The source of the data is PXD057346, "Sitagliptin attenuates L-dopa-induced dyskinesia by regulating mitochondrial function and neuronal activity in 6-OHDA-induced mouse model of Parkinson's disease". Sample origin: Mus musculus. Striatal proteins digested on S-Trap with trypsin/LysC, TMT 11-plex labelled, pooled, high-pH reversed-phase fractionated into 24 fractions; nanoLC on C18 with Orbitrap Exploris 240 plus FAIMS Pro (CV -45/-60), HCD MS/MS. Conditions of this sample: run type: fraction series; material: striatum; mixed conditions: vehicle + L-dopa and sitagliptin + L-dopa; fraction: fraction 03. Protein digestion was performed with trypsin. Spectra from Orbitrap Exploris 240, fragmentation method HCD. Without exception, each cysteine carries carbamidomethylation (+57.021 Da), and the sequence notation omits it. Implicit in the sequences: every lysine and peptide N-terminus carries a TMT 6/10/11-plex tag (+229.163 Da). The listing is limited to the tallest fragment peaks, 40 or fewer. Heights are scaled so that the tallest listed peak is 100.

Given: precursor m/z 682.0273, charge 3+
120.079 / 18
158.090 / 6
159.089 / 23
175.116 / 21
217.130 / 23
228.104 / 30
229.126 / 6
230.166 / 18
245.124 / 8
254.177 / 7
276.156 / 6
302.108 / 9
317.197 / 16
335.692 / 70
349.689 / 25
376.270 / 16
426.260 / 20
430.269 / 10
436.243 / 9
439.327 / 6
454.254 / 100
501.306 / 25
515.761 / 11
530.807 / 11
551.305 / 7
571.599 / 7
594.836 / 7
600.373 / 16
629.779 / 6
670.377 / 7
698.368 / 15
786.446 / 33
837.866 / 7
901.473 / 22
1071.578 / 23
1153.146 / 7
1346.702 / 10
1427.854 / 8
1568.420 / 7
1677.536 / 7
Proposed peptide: SHPFFQGLDWVALAAR
Assignment confidence: confident, 99%
Modifications: only the fixed ones
Monoisotopic mass: 2043.0893 Da
Precursor mass error: -14.3 ppm
Share of listed intensity explained: 71%
Protein match: Ribosomal protein S6 kinase alpha-4 (Rps6ka4, Q9Z2B9)
Observed mass: 2043.060 Da
Residues the ladder does not order: F5-Q6, L13-A15
Fragment ions: 175.116 y1; 430.269 y4; 501.306 y5; 600.373 y6; 786.446 y7; 901.473 y8; 1071.578 y10; 1346.702 y12; 317.197 b1; 454.254 b2; 551.305 b3; 276.156 b3^2; 698.368 b4; 349.689 b4^2; 515.761 b7^2; 158.090 y1-NH3; 229.126 y2-NH3; 436.243 b2-H2O; 426.260 a2; 670.377 a4; 217.130 int. PF-CO; 245.124 int. PF; 302.108 int. DW; 120.079 immonium F; 159.089 immonium W; 230.166 tag ion